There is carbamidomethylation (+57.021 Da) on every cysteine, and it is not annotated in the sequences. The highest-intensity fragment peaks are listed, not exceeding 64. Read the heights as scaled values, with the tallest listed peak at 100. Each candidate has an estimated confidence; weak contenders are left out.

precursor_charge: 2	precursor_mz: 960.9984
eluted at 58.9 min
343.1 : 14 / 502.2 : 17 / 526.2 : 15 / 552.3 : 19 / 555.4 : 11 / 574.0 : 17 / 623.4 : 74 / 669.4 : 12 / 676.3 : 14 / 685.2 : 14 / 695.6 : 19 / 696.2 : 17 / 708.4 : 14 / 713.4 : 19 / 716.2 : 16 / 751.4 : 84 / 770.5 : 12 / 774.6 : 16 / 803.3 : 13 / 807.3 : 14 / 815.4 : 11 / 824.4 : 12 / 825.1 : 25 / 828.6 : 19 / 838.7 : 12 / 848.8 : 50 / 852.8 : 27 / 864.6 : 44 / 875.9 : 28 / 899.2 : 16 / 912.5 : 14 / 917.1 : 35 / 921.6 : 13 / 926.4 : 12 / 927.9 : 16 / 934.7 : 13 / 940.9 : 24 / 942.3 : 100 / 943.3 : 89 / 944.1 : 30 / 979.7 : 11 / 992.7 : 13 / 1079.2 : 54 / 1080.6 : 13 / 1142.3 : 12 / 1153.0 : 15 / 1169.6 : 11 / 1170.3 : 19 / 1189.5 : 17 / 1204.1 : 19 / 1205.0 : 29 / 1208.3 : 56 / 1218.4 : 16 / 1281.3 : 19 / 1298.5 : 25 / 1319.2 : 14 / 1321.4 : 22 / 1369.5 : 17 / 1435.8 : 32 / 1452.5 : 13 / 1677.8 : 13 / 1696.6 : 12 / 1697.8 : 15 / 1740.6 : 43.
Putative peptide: GINSNNLESQLQATQAAR[+6.0201] 0.99
PTMs: a heavy SILAC label on R18; Theoretical neutral mass: 1919.9756 Da; Backbone bonds with an ion: 11 of 17; Source protein: Importin subunit alpha-1 (Kpna2, P52293); Taxon: Mus musculus; Residues the ladder does not order: G1-I2, N3-N5, T14-A17
Peak identities:
552.3: y5
623.4: y6
751.4: y7
864.6: y8
992.7: y9
1079.2: y10
1208.3: y11
1321.4: y12
1435.8: y13
875.9: y16++
713.4: b7
1298.5: b12
1369.5: b13
1740.6: b17
696.2: b7-NH3
824.4: b8-H2O
825.1: b8-NH3
912.5: b9-NH3
1452.5: b14-H2O
685.2: a7

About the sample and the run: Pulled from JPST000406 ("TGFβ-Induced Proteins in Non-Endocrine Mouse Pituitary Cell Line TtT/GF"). Material from Mus musculus was analysed. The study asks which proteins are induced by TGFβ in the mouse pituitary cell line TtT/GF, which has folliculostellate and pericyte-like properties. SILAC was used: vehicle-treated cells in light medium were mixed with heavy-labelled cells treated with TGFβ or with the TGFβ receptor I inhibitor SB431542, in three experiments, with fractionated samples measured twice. Recorded for this sample: strain: TtT/GF; material: cultured cells; silac mix: vehicle (light) and SB431542 TGFβ receptor I inhibitor (heavy); fraction: fraction 13. The protease used was trypsin. Data acquired on LTQ Orbitrap. MS2 resolution: low (0.5 m/z tolerance).